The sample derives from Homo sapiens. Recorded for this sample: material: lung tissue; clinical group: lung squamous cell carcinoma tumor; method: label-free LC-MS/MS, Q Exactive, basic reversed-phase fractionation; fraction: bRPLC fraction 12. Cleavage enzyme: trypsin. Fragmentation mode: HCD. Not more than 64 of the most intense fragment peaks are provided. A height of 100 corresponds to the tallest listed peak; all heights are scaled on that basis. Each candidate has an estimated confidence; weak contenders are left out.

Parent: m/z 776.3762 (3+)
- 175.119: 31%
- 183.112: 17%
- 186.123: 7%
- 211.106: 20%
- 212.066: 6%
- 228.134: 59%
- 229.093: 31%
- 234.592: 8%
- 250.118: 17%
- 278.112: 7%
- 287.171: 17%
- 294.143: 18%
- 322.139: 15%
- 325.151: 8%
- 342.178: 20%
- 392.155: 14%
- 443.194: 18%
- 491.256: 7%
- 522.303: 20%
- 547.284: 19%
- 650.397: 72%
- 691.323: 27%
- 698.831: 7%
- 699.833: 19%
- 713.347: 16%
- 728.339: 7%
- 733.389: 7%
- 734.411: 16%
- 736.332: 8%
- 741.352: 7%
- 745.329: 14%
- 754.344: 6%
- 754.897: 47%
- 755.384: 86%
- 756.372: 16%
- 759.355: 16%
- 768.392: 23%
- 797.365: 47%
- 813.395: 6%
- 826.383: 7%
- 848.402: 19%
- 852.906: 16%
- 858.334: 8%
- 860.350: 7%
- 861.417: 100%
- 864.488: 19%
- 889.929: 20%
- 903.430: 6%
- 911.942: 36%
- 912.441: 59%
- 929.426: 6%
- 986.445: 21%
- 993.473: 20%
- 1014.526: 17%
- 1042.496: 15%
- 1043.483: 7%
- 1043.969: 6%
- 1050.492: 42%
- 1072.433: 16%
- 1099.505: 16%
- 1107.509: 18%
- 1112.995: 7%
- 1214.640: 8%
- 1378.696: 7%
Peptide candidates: {"INNYTPDMNREDVDYAIRK": "high"}
PTMs: none
Explained intensity: 50%
Bonds covered: 9 of 18
Species: Homo sapiens
Order not shown by the fragments: P6-D7, N9-D12, V13-D14, Y15-K19
Matched peaks: {"y5": 650.40, "y7": 864.49, "y11": 1378.70, "y12^2": 755.38, "y14^2": 861.42, "y15^2": 911.94, "y16^2": 993.47, "y17^2": 1050.49, "y18^2": 1107.51, "b2": 228.13, "b3": 342.18, "y14-NH3^2": 852.91, "y15-NH3^2": 903.43, "b2-NH3": 211.11, "b3-NH3": 325.15, "int(NN)": 229.09, "int(NY-CO)": 250.12, "int(NY)": 278.11, "int(NNY)": 392.16, "y15^2+i": 912.44}